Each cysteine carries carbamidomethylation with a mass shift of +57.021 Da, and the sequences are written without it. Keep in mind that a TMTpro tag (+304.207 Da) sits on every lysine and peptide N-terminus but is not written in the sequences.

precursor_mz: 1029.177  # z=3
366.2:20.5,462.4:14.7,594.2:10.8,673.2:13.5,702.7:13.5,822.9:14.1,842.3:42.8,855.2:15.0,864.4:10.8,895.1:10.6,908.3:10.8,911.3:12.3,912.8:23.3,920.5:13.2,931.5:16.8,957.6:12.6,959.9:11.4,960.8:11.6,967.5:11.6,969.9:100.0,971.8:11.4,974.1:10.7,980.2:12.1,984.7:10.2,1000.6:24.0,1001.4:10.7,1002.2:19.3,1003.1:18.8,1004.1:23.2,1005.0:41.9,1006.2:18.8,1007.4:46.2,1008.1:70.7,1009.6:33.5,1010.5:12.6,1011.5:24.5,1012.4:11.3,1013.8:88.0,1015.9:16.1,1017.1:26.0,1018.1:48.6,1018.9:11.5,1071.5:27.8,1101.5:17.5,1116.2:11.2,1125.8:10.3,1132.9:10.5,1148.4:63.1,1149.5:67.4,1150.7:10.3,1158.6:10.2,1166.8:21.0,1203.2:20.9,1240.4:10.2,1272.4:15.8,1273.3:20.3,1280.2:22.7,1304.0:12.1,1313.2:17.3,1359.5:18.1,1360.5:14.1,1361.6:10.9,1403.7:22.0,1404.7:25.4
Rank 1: SSDPTQDLPGTPLLSPSSSTS[Phospho]ALSVTR, 35%; alternatively SSDPTQDLPGTPLLSPSSS[Phospho]TSALSVTR, 20%; alternatively SSDPTQDLPGTPLLSPSSST[Phospho]SALSVTR, 10%; alternatively SSDPTQDLPGTPLLSPSSSTSALS[Phospho]VTR, 10%
Positional isomers that this scan does not fully resolve.
Precursor neutral mass: 3084.509 Da
Peak labels under the best match: 462.4 is y4 | 594.2 is b3 | 842.3 is y16++ | 855.2 is b14-H2O++ | 864.4 is b14++ | 920.5 is b6 or y19-H3PO4++ | 969.9 is y19++ | 1001.4 is y9 | 1071.5 is y10-NH3 | 1148.4 is b8 | 1149.5 is y23-H3PO4++ | 1272.4 is y12 | 1359.5 is y13 | 1360.5 is y13 isotope | 1403.7 is b11

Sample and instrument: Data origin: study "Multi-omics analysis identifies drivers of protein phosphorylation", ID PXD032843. The biological material was derived from Mus musculus. Sample details: strain: Collaborative Cross strains (mixed in multiplex); material: kidney; treatment: fasted 6 hours; extract: Fe-NTA phosphopeptide enrichment; multiplexed samples: male and female mice of 58 Collaborative Cross strains plus pooled reference. The protease here was trypsin. Fragmented using CID. Fragment tolerance: 0.5 m/z.